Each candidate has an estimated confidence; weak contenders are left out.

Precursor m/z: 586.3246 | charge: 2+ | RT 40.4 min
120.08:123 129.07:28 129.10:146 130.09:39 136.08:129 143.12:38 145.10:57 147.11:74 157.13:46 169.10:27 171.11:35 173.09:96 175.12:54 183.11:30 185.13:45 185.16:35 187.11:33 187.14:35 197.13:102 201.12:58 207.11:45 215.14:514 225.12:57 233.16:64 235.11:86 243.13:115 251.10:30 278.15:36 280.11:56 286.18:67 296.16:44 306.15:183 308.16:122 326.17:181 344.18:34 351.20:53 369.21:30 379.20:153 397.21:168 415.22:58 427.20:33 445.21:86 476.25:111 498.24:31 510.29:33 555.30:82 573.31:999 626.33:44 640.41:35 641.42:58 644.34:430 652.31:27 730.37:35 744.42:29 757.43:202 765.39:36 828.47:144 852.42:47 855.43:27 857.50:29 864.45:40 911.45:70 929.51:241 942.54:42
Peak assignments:
147.11  y1
278.15  y2
379.20  y3
476.25  y4
573.31  y5
644.34  y6
757.43  y7
828.47  y8
929.51  y9
243.13  b2
344.18  b3
415.22  b4
129.10  y1-H2O
130.09  y1-NH3
555.30  y5-H2O
626.33  y6-H2O
225.12  b2-H2O
326.17  b3-H2O
397.21  b4-H2O
510.29  b5-H2O
215.14  a2
145.10  internal TA-CO
157.13  internal AL-CO
169.10  internal AP
173.09  internal TA
185.13  internal AL
286.18  internal ITA
296.16  internal PPT
427.20  internal PPTM
Best candidate: EITALAPPTMK
Assignment confidence: very high
Modified residues: none; Chemical formula: C52H90N12O16S; Mass error: +2.4 ppm; Share of listed intensity explained: 69%; Bond coverage: 9 of 10; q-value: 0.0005; Measured neutral mass: 1170.635 Da; Residues whose order the peaks leave open: E1-I2

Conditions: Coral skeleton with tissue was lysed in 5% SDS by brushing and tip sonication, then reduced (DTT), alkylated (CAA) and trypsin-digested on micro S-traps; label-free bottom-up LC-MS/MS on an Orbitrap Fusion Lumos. Sample details: organism: Meandrina meandrites; material: coral nubbin (tissue with skeleton). The peptides come from proteins digested with trypsin. Acquired on Orbitrap Fusion Lumos.